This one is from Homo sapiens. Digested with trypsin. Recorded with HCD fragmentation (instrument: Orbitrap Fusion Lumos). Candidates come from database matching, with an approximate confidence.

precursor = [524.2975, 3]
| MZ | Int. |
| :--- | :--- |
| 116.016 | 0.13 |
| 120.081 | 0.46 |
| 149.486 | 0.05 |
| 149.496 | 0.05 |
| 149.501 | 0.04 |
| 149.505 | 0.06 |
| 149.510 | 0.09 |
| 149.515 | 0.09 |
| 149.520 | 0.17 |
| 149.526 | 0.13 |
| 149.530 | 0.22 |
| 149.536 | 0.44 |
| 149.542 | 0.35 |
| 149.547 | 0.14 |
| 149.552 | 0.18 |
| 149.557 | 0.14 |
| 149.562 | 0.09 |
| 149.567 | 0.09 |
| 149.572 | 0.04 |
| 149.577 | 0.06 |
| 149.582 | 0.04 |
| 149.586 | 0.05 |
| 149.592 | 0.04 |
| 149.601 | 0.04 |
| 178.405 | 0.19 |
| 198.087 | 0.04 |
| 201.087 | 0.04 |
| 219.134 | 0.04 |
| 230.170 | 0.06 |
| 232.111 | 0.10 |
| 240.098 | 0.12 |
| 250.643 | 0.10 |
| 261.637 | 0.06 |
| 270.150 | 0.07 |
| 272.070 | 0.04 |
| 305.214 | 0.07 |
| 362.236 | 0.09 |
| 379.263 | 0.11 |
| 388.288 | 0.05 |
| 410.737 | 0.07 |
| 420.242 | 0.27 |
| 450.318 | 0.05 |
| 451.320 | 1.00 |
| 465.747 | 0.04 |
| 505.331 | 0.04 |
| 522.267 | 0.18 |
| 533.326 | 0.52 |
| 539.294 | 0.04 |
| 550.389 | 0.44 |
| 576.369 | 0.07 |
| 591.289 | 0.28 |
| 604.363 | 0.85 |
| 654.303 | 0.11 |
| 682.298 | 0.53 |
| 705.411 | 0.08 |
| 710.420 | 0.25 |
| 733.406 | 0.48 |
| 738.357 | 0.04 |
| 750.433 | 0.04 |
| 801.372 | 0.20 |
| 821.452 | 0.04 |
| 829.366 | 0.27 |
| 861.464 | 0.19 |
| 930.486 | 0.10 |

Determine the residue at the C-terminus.
K = lysine.

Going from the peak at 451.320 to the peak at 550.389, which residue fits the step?
Gap: 99.069 | Match: valine (V) | Residue mass: 99.068

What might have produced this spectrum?
(tmtpro)-DLAEQC(cam)VK(tmtpro)
Estimated confidence: near certain

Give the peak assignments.
- whole tag, 305.214
- b1, 420.242
- y1, 451.320
- a2, 505.331
- b2, 533.326
- y2, 550.389
- a3, 576.369
- b3, 604.363
- a4, 705.411
- y3, 710.420
- b4, 733.406
- y4-NH3, 821.452
- b5, 861.464

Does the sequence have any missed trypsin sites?
Zero.